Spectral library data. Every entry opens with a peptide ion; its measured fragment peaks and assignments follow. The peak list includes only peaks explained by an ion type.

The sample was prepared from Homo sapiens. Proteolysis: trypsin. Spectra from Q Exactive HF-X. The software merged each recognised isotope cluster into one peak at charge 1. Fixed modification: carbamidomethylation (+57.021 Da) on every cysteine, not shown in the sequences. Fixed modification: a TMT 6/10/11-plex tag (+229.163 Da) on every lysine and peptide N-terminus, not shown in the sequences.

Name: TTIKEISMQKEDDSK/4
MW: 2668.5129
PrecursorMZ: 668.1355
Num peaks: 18
230.171 206 whole tag
331.219 24 b1
376.277 29 y1
432.267 16 b2
463.309 98 y2
578.336 48 y3
693.363 23 y4
822.407 22 y5
1031.653 73 b5
1116.741 17 a6
1144.737 35 b6
1231.770 30 b7
1525.798 37 y9
1638.883 19 y10
2092.199 83 b12
2207.226 87 b13
2339.318 20 y14
2669.528 999 precursor
How sure: 0.99

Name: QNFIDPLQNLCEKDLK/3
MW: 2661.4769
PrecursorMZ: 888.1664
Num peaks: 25
101.071 84 Imm-Q
120.081 195 Imm-F
230.171 999 whole tag
330.235 131 a1
339.204 69 int PLQ
358.230 266 b1
376.277 269 y1
472.274 194 b2
489.361 360 y2
591.347 135 a3
604.389 89 y3
619.343 286 b3
732.427 158 b4
847.455 844 b5
961.649 109 y4
1057.592 63 b7
1250.722 143 y6
1363.807 72 y7
1477.850 120 y8
1588.883 68 y9-NH3
1605.913 63 y9
1799.027 75 y11-NH3
1816.047 518 y11
2174.142 89 b14
2662.497 705 precursor
How sure: 0.99

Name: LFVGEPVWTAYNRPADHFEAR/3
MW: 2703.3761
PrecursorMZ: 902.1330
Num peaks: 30
110.072 214 Imm-H
112.087 68 Imm-R-NH3
120.081 166 Imm-F
136.076 123 Imm-Y
158.093 86 y1-NH3
159.092 355 Imm-W
169.134 110 int PV-CO
175.120 442 y1
197.129 82 int PV
229.130 65 y2-NH3
230.171 999 whole tag
246.157 628 y2
285.136 104 int HF
315.260 323 a1
343.255 535 b1
462.329 86 a2
490.324 404 b2
589.393 203 b3
646.415 173 b4
659.328 966 y5
747.463 110 a5
775.458 504 b5
872.512 84 b6
942.446 238 y8
971.581 201 b7
1929.941 200 y16
2046.073 334 b16
2116.009 100 y18
2362.146 135 y20
2704.389 517 precursor
How sure: 0.99

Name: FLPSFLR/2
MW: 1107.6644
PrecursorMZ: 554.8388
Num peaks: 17
112.087 72 Imm-R-NH3
120.081 632 Imm-F
158.093 143 y1-NH3
175.119 566 y1
230.171 999 whole tag
271.178 80 y2-NH3
332.161 72 int PSF
349.244 90 a1
377.239 319 b1
490.324 293 b2
602.330 89 y5-NH3
619.358 158 y5
656.396 77 b4-H2O
674.409 221 b4
793.484 111 a5
821.477 106 b5
1108.674 499 precursor
How sure: 0.98

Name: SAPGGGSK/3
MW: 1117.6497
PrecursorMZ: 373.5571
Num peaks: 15
230.171 486 whole tag
232.158 58 y2 2+
289.208 81 a1
317.203 392 b1
360.245 264 a2
376.277 403 y1
388.240 999 b2
463.309 164 y2
502.320 136 y3-H2O
520.330 41 y3
542.315 129 b4
577.351 66 y4
599.336 51 b5
616.363 33 y5-H2O
634.375 74 y5
How sure: 0.99

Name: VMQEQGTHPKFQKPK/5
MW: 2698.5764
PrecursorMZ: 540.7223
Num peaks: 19
101.071 86 Imm-Q
102.055 63 Imm-E
110.072 267 Imm-H
230.171 325 whole tag
301.245 61 a1
329.240 199 b1
376.277 59 y1
460.280 233 b2
473.330 261 y2
588.339 163 b3
717.381 97 b4
1087.707 33 int PKFQK
1105.715 60 y5
1462.977 43 y6
1560.028 999 y7
1697.088 145 y8
1855.156 197 y10
1965.193 41 y11-H2O
1966.189 102 y11-NH3
How sure: 0.99